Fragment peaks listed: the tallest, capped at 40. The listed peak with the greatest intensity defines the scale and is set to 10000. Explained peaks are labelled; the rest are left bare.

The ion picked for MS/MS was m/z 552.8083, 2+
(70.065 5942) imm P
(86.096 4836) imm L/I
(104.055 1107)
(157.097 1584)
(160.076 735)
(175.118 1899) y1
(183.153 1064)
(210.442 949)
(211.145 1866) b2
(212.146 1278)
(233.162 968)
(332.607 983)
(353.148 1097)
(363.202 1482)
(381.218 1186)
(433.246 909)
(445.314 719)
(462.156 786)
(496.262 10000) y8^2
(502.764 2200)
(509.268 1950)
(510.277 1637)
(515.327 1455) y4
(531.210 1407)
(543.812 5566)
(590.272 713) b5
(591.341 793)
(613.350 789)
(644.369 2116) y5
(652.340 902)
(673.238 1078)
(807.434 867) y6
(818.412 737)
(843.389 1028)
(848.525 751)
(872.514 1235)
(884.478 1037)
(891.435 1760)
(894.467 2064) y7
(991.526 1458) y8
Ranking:
#1 IPSYEINIR (99%)
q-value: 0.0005
Neutral mass: 1103.602 Da
Order not fixed by the main ion series: I6-I8

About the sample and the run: Digestion enzyme: trypsin. Fragmentation technique: CID.